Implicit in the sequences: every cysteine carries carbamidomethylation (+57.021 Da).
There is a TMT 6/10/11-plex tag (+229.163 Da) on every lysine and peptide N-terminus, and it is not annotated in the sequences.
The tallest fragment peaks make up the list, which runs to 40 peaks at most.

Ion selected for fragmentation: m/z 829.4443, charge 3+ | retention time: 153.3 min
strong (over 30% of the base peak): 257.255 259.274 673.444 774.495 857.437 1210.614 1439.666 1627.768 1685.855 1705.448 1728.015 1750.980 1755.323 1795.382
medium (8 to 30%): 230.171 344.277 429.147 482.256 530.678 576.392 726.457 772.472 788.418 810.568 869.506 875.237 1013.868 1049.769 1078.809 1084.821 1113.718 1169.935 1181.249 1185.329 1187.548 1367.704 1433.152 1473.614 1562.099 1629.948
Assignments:
y3 +SIK 576.392
y4 +P 673.444
y5 +T 774.495
b2 +DH 482.256
b5 +LFD 857.437
tag ion 230.171
Peptide call: DHLFDIEEEQNITPSIK (prob. 0.90)
Mods: only the fixed ones
Precursor error: +0.2 ppm
Matched intensity: 21%
Bonds covered: 5 of 16
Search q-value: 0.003
Protein match: Uncharacterized protein (MGAL_10B028229, A0A8B6HCM0)
Position in protein: 12-28
Observed mass: 2485.311 Da

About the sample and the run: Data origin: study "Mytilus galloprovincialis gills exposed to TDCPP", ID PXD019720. Sample species: Mytilus galloprovincialis. Sample details: run type: fraction series; material: gills; mixed conditions: control, solvent control (acetone) and TDCPP 10 µg/L at 7 and 28 days; extract: high pH reversed-phase peptide fraction; fraction: fraction 3. Proteins were digested with trypsin. The data come from LTQ Orbitrap Elite.